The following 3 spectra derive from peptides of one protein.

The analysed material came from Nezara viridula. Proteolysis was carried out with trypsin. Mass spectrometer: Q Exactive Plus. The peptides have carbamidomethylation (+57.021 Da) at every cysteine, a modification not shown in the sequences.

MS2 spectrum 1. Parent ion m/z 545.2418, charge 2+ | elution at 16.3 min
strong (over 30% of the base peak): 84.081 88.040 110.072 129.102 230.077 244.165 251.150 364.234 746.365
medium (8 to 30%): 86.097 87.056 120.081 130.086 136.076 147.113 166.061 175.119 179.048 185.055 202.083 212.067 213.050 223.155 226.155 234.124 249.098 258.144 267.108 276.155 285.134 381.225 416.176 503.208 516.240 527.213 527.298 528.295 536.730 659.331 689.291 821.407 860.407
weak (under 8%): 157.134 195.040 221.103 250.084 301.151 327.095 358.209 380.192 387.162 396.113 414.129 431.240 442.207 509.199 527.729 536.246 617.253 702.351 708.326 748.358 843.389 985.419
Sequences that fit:
1. DNNSMFHPK	99%
Peaks accounted for: 84.08 [imm. K-NH3]; 87.06 [imm. N]; 88.04 [a1]; 110.07 [imm. H]; 120.08 [imm. F]; 129.10 [y1-H2O]; 130.09 [y1-NH3]; 147.11 [y1]; 202.08 [a2]; 212.07 [b2-H2O]; 213.05 [b2-NH3]; 226.16 [y2-H2O]; 230.08 [b2]; 244.17 [y2]; 327.10 [b3-NH3]; 381.23 [y3]; 414.13 [b4-NH3]; 416.18 [int. MFH]; 503.21 [int. SMFH]; 528.30 [y4]; 536.73 [p-NH3++]; 659.33 [y5]; 746.37 [y6]; 843.39 [y7-NH3]; 860.41 [y7]

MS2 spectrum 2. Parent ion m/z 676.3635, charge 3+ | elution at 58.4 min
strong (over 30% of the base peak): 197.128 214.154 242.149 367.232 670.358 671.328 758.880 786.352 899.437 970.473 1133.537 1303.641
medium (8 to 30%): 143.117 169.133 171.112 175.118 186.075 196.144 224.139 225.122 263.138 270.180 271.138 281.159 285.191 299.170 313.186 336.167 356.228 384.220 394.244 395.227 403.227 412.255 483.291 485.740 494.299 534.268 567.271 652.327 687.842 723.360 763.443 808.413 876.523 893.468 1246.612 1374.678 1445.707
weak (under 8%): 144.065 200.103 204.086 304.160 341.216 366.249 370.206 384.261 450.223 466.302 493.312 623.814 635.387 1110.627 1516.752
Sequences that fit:
1. QIGLVAAAGIYALDHMVER	99%
Peaks accounted for: 143.12 [int. IG-CO]; 171.11 [int. IG]; 175.12 [y1]; 200.10 [int. AAG]; 214.15 [a2]; 224.14 [b2-H2O]; 225.12 [b2-NH3]; 242.15 [b2]; 270.18 [int. GLV]; 271.14 [int. AAAG]; 281.16 [b3-H2O]; 299.17 [b3]; 304.16 [y2]; 313.19 [int. VAAA]; 336.17 [y5++]; 341.22 [int. GLVA]; 384.26 [a4]; 394.24 [b4-H2O]; 395.23 [b4-NH3]; 403.23 [y3]; 412.26 [b4]; 450.22 [y7++]; 485.74 [y8++]; 493.31 [b5-H2O]; 494.30 [b5-NH3]; 534.27 [y4]; 567.27 [y9++]; 623.81 [y10++]; 635.39 [b7-H2O]; 652.33 [y11++]; 670.36 [p-H2O+++]; 671.33 [y5]; 687.84 [y12++]; 723.36 [y13++]; 758.88 [y14++]; 763.44 [b9-H2O]; 786.35 [y6]; 808.41 [y15++]; 876.52 [b10-H2O]; 893.47 [y17++]; 899.44 [y7]; 970.47 [y8]; 1110.63 [b12-H2O]; 1133.54 [y9]; 1246.61 [y10]; 1303.64 [y11]; 1374.68 [y12]; 1445.71 [y13]; 1516.75 [y14]

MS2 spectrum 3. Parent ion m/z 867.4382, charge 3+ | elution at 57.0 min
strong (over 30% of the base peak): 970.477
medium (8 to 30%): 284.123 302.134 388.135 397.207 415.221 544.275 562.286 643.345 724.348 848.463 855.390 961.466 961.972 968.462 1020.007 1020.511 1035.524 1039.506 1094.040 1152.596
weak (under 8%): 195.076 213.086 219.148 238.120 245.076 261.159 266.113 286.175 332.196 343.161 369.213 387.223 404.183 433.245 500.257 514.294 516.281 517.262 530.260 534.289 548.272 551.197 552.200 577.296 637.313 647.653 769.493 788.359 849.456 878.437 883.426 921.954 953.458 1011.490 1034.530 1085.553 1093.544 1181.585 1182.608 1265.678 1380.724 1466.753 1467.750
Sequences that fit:
1. ETALFVPSGTMSNLLALMSHSHTR	99%
Peaks accounted for: 213.09 [b2-H2O]; 261.16 [int. LF]; 284.12 [b3-H2O]; 286.18 [int. TAL]; 302.13 [b3]; 332.20 [int. ALF]; 343.16 [int. PSGT]; 387.22 [a4]; 397.21 [b4-H2O]; 415.22 [b4]; 433.25 [int. TALF]; 500.26 [y4]; 534.29 [a5]; 544.28 [b5-H2O]; 562.29 [b5]; 637.31 [y5]; 643.35 [b6-H2O]; 724.35 [y6]; 855.39 [y7]; 878.44 [y16++]; 921.95 [y17++]; 961.47 [y18-H2O++]; 961.97 [y18-NH3++]; 968.46 [y8]; 970.48 [y18++]; 1011.49 [y19-NH3++]; 1020.01 [y19++]; 1020.51 [y19++ iso1]; 1039.51 [y9]; 1093.54 [y20++]; 1094.04 [y20++ iso1]; 1152.60 [y10]; 1265.68 [y11]; 1466.75 [y13]; 1467.75 [y13 iso1]

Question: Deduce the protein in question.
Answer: Aromatic amino acid beta-eliminating lyase/threonine aldolase domain-containing protein (NEZAVI_LOCUS5168, A0A9P0EC93).

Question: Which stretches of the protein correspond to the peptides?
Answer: ETALFVPSGTMSNLLALMSHSHTR (91-114), DNNSMFHPK (164-172), QIGLVAAAGIYALDHMVER (276-294).

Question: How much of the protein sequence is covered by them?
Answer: 52/407 residues (13%).